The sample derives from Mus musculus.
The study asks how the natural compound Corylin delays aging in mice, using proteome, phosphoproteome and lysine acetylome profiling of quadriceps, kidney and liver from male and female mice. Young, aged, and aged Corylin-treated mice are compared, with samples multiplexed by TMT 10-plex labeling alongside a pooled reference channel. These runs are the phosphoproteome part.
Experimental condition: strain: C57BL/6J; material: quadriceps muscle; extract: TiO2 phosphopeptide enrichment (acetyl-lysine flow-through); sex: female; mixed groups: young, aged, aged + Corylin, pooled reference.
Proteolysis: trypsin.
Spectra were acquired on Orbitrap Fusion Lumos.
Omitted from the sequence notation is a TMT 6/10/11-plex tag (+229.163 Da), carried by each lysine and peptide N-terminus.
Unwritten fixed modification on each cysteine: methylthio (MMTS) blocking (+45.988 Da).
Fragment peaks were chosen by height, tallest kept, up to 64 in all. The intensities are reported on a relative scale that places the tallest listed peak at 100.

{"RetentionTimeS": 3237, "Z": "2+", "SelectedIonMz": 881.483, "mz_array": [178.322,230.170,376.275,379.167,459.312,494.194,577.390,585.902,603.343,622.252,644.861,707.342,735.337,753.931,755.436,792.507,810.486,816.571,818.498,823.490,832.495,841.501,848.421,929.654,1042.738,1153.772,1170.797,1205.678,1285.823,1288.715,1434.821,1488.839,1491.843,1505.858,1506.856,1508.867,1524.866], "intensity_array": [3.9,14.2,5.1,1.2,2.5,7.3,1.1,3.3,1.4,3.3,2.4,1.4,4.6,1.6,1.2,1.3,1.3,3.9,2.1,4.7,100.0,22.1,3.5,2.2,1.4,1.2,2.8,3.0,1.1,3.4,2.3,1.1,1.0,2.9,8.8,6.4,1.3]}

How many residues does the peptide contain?
Peptide length = 8 residues.

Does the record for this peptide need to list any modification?
Yes, the peptide is modified: phosphorylation on T7.

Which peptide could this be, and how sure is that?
{"CDQLIKT[Phospho]K": "near certain, 99%"}

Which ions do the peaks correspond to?
376.275 y1; 379.167 b1; 494.194 b2; 622.252 b3; 735.337 b4; 848.421 b5; 1205.678 b6; 603.343 b6^2+; 459.312 y2-98; 816.571 y3-98; 929.654 y4-98; 1042.738 y5-98; 1170.797 y6-98; 585.902 y6-98^2+; 1285.823 y7-98; 1288.715 b7-98; 644.861 b7-98^2+; 707.342 a4; 832.495 p-98^2+; 230.170 whole tag

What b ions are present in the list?
b1, b2, b3, b4, b5 and b6.

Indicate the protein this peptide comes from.
Myosin-2 (Myh2, G3UW82), residues 912 to 919; the same sequence is also encoded elsewhere (other genes: 2).

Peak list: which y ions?
y1.